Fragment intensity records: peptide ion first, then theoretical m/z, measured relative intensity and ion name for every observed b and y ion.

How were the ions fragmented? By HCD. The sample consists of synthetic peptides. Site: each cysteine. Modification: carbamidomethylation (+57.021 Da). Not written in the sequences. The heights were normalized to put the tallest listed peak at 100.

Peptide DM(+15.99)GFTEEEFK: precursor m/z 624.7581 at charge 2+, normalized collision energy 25
147.11	5	y1+
263.07	35	b2+
294.18	11	y2+
320.09	17	b3+
391.68	1	y6++
423.22	5	y3+
467.16	6	b4+
552.27	9	y4+
567.24	6	y9++
568.21	2	b5+
681.31	13	y5+
697.25	1	b6+
782.36	44	y6+
826.29	1	b7+
929.43	16	y7+
955.33	2	b8+
986.45	100	y8+
1102.40	1	b9+

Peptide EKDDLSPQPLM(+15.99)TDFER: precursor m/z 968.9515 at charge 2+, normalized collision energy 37
175.12	51	y1+
258.14	19	b2+
304.16	9	y2+
373.17	26	b3+
451.23	100	y3+
488.20	28	b4+
566.26	24	y4+
601.28	10	b5+
667.30	23	y5+
688.31	13	b6+
1024.48	30	y8+
1249.59	46	y10+
1336.62	17	y11+

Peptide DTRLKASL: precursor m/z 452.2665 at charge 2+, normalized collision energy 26
132.10	6	y1+
217.08	2	b2+
219.13	23	y2+
290.17	3	y3+
343.20	7	b6++
344.23	1	y6++
373.18	3	b3+
386.72	25	b7++
394.75	100	y7++
418.27	2	y4+
486.27	3	b4+
614.36	19	b5+
685.40	22	b6+
687.45	2	y6+
772.43	4	b7+

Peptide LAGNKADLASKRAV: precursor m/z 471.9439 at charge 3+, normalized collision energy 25
185.13	19	b2+
237.16	1	y4++
242.15	1	b3+
280.68	6	y5++
316.20	6	y6++
335.68	1	b7++
345.22	2	y3+
356.19	1	b4+
372.74	31	y7++
392.22	2	b8++
427.74	2	b9++
430.25	1	y8++
465.77	5	y9++
471.26	1	b10++
473.32	3	y4+
484.29	1	b5+
529.82	6	y10++
560.35	17	y5+
586.84	4	y11++
615.35	100	y12++
631.39	9	y6+
650.87	74	y13++
670.35	19	b7+
744.47	2	y7+
783.44	5	b8+
854.47	1	b9+
859.50	2	y8+
930.54	3	y9+

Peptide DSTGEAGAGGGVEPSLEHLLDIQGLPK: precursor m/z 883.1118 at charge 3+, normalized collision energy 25
147.11	3	y1+
203.07	2	b2+
244.17	22	y2+
304.11	3	b3+
361.14	5	b4+
414.27	4	y4+
490.18	18	b5+
561.22	19	b6+
618.24	6	b7+
655.41	8	y6+
689.27	18	b8+
746.30	6	b9+
770.44	4	y7+
780.44	32	y14++
844.96	13	y15++
894.50	7	y16++
923.01	16	y17++
951.52	28	y18++
980.03	100	y19++
1015.55	31	y20++
1044.06	89	y21++
1079.58	57	y22++
1144.10	8	y23++
1172.61	10	y24++
1559.88	4	y14+

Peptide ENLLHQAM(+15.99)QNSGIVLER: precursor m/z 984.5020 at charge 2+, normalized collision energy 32
175.12	79	y1+
244.09	78	b2+
304.16	24	y2+
357.18	100	b3+
417.25	42	y3+
470.26	24	b4+
516.31	26	y4+
581.80	16	y10++
607.32	42	b5+
686.42	23	y6+
735.38	48	b6+
749.88	70	y13++
773.45	18	y7+
806.42	64	b7+
806.42	64	y14++
887.49	58	y8+
1015.55	44	y9+
1162.59	18	y10+
1233.63	60	y11+
1361.68	43	y12+
1452.69	20	b13+
1498.74	37	y13+

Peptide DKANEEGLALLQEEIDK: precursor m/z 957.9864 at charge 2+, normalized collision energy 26
147.11	34	y1+
244.13	54	b2+
262.14	66	y2+
315.17	39	b3+
375.22	43	y3+
429.20	23	b8++
429.21	23	b4+
504.27	45	y4+
558.25	43	b5+
577.81	4	b11++
633.31	49	y5+
641.84	3	b12++
687.29	51	b6+
706.36	8	b13++
744.32	24	b7+
761.37	58	y6+
770.88	6	b14++
827.42	3	b15++
836.43	4	y15++
857.40	53	b8+
874.45	85	y7+
884.93	2	b16++
900.47	47	y16++
928.44	47	b9+
987.54	75	y8+
1041.52	47	b10+
1058.57	100	y9+
1154.61	37	b11+
1171.66	25	y10+
1228.68	90	y11+
1282.66	16	b12+
1357.72	57	y12+
1411.71	11	b13+
1486.76	23	y13+
1540.75	15	b14+
1600.81	35	y14+
1653.83	17	b15+
1671.84	37	y15+
1768.86	12	b16+

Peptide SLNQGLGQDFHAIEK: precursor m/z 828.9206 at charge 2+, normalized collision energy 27
147.11	13	y1+
201.12	17	b2+
276.16	28	y2+
315.17	13	b3+
389.24	14	y3+
443.22	13	b4+
460.28	20	y4+
500.25	16	b5+
597.34	19	y5+
607.81	3	y11++
613.33	13	b6+
671.84	21	y12++
728.86	85	y13++
744.40	18	y6+
785.40	3	y14++
798.41	2	b8+
859.43	21	y7+
913.44	3	b9+
987.49	10	y8+
1044.51	100	y9+
1157.59	27	y10+
1197.56	13	b11+
1214.62	71	y11+
1268.60	13	b12+
1342.68	7	y12+
1381.69	11	b13+
1510.73	4	b14+

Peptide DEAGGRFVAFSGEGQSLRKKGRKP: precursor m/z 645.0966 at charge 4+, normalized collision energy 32
116.07	7	y1+
244.17	1	y2+
245.08	71	b2+
293.63	1	b6++
316.11	9	b3+
367.17	4	b7++
373.14	1	b4+
416.70	4	b8++
418.93	1	y11+++
452.22	4	b9++
457.29	2	y4+
461.94	1	y12+++
480.95	5	y13+++
491.84	1	y8++
509.96	13	y14+++
525.75	2	b10++
535.35	4	y9++
558.98	8	y15+++
569.27	2	b11++
582.66	1	y16+++
585.38	1	y5+
586.26	3	b6+
599.38	2	y10++
627.89	29	y11++
692.41	11	y12++
716.74	4	y19+++
720.92	45	y13++
733.33	6	b7+
735.75	4	y20+++
754.76	47	y21+++
764.44	63	y14++
778.44	100	y22+++
821.45	1	y23+++
832.39	7	b8+
837.97	22	y15++
873.49	12	y16++
903.43	19	b9+
996.56	1	y18++
1050.50	3	b10+

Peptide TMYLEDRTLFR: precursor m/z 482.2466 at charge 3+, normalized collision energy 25
175.12	1	y1+
233.10	6	b2+
322.19	1	y2+
346.71	2	y5++
396.16	1	b3+
404.23	3	y6++
435.27	1	y3+
468.75	4	y7++
509.24	1	b4+
525.29	13	y8++
536.32	1	y4+
606.82	100	y9++
672.34	10	y10++
692.42	1	y5+